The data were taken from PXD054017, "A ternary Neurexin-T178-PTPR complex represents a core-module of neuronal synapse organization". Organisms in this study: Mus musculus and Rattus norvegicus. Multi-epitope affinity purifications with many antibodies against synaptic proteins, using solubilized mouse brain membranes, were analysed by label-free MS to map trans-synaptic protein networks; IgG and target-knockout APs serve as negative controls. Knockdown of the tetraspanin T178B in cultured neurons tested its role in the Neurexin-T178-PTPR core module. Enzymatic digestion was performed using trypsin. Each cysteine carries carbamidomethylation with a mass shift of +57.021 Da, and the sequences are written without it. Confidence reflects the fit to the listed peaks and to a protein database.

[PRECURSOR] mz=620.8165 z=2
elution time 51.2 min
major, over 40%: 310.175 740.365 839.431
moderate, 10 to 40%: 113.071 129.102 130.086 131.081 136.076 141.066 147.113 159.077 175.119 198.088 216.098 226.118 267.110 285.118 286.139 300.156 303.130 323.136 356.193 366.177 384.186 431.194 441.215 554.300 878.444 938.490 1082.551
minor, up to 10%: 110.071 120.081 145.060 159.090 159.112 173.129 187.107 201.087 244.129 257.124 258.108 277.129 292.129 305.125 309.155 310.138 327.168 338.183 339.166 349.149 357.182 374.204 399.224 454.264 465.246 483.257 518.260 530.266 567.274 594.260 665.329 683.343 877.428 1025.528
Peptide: GTGSVVGELMYK [99%]
Calculated mass: 1239.6169 Da
Precursor error: +1.2 ppm
Bond coverage: 10 of 11
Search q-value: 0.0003
Precursor neutral mass: 1239.618 Da
Matched peaks: 129.102 (y1-H2O) | 130.086 (y1-NH3) | 131.081 (a2) | 136.076 (imm(Y)) | 141.066 (b2-H2O) | 145.060 (internal GS) | 147.113 (y1) | 159.077 (b2) | 159.112 (internal SV-CO) | 187.107 (internal SV) | 198.088 (b3-H2O) | 216.098 (b3) | 226.118 (internal GSV-H2O) | 244.129 (internal GSV) | 285.118 (b4-H2O) | 286.139 (internal VGE) | 300.156 (internal GEL) | 303.130 (b4) | 310.175 (y2) | 384.186 (b5-H2O) | 399.224 (internal VGEL) | 431.194 (internal GELM) | 441.215 (y3) | 483.257 (b6-H2O) | 554.300 (y4) | 665.329 (y5-H2O) | 683.343 (y5) | 740.365 (y6) | 839.431 (y7) | 1025.528 (y9) | 1082.551 (y10)